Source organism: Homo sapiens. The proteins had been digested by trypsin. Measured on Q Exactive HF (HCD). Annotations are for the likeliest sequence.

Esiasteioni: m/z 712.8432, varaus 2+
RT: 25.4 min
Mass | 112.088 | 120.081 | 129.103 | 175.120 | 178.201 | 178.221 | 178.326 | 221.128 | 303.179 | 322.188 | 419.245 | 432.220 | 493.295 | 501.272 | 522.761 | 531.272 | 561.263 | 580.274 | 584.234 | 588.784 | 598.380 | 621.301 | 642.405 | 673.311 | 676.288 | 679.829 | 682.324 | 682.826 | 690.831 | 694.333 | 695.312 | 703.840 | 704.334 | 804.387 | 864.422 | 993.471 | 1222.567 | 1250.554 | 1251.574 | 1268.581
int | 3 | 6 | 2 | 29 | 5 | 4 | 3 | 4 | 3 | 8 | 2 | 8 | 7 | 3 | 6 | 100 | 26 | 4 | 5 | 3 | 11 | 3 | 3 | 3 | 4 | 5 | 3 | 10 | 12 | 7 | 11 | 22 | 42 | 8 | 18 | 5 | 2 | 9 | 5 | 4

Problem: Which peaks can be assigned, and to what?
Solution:
531.272,y8++
704.334,p-NH3++
175.120,y1
561.263,y4
703.840,p-H2O++
864.422,b7
1250.554,b10
432.220,y3
804.387,y6
120.081,imm. F
522.761,y8-NH3++
993.471,b8
676.288,y5
580.274,y9-NH3++
221.128,a2
588.784,y9++
621.301,b5
112.088,imm. R-NH3
1222.567,a10

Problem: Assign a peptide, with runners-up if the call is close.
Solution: FTDTRKDEQER (99%)

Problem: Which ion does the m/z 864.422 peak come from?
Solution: m/z 864.422, ion b7, the first 7 residues (FTDTRKD), charge 1+.

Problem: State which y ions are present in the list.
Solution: y1, y3, y4, y5, y6, y8 and y9.

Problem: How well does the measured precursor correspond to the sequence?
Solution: Theoretical m/z 712.8419; mass error +1.9 ppm.

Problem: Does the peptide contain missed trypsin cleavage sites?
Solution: 2 skipped, after R5 and K6.